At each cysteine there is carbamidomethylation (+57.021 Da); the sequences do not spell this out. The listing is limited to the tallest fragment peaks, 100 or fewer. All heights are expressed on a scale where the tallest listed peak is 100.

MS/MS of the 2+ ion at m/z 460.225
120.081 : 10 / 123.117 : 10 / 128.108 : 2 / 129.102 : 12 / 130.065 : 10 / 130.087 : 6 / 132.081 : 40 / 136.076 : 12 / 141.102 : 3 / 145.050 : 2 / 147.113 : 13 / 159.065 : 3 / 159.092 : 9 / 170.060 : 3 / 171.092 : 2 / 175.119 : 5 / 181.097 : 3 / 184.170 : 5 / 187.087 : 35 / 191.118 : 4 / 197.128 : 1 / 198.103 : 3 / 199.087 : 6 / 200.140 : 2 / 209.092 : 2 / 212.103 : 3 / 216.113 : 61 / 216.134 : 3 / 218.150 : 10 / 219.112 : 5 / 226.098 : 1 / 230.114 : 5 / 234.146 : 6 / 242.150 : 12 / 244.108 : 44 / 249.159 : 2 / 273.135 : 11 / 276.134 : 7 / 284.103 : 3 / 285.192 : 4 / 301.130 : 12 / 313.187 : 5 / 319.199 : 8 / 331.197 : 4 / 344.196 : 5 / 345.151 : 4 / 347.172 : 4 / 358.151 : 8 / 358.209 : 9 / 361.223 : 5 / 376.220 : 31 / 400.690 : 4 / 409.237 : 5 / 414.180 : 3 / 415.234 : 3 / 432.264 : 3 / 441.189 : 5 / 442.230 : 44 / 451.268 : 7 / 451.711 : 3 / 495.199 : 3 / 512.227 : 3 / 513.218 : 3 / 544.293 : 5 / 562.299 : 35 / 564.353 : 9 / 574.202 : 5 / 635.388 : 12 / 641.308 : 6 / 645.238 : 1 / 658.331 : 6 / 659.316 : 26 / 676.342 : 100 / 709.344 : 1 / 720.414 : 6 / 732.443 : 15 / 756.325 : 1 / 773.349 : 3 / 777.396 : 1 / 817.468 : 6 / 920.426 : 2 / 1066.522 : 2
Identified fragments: 676.342 y6; 216.113 a2; 244.108 b2; 562.299 y5; 376.220 y4; 659.316 y6-NH3; 147.113 y1; 301.130 internal WN; 129.102 y1-H2O; 273.135 internal WN-CO; 218.150 y2; 159.092 immonium W; 358.209 y4-H2O; 319.199 y3; 358.151 b3; 658.331 y6-H2O; 130.087 y1-NH3; 230.114 internal GTA; 544.293 y5-H2O; 451.711 precursor-NH3++; 212.103 internal GTA-H2O; 200.140 y2-H2O; 226.098 b2-H2O
Proposed sequence: GWNWGTAK
Confidence: 99%
Modified residues: none; Calculated monoisotopic mass: 918.4348 Da; Explained intensity: 52%; Cleavages seen: 6 of 7; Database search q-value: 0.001; Neutral mass: 918.435 Da; Residues whose order the peaks leave open: G1-W2

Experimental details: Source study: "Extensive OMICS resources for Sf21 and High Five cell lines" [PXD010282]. Species listed for the study: Spodoptera frugiperda and Trichoplusia ni. Recorded for this sample: strain: High Five; material: cells; extract: tryptic peptides, high pH reversed-phase prefractionated; method: MaxQuant Andromeda peak list, HCD FTMS. The digest was prepared with trypsin. Fragment peaks have been charge-reduced to 1+ wherever their charge could be determined.